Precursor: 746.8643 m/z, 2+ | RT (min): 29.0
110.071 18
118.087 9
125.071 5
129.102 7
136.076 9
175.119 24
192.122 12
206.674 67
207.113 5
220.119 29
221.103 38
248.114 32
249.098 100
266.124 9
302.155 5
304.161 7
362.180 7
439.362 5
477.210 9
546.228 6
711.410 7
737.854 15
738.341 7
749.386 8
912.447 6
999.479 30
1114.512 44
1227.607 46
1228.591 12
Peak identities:
175.119	y1 +R
304.161	y2 +E
749.386	y6
912.447	y7 +Y
999.479	y8 +S
1114.512	y9 +D
1227.607	y10 +L
266.124	b2 +QH
248.114	b2-H2O
249.098	b2-NH3
362.180	b3-NH3
477.210	b4-NH3
737.854	prec-H2O^2
738.341	prec-NH3^2
110.071	Imm-H
136.076	Imm-Y
Rank 1: QHLDSYNAFIER
How sure: confident
Competing matches: nothing close
Mods: none
Monoisotopic mass: 1491.7106 Da
Intensity explained: 64%
Bonds covered: 7 of 11
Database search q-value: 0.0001
From protein: DNA-directed RNA polymerase subunit beta (PF1564, Q8U0M3)
Residues: 30-41
Protein's organism: Pyrococcus furiosus
Neutral mass: 1491.714 Da
Stretches of unproven order: Q1-H2, N7-I10

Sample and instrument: Source species: Pyrococcus furiosus. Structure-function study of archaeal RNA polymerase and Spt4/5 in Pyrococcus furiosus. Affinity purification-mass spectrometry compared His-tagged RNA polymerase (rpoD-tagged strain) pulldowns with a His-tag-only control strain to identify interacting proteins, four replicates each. Sample details: material: His-tag affinity eluate from cell lysate; genotype: His-tagged rpoD (RNA polymerase subunit D); treatment: pulldown bait: His-tagged RNA polymerase; time: 12 hours growth; medium: half-strength SME with yeast extract, peptone, pyruvate; setting: 95 °C, anaerobic. Protein digestion was performed with trypsin. Data acquired on Q Exactive HF.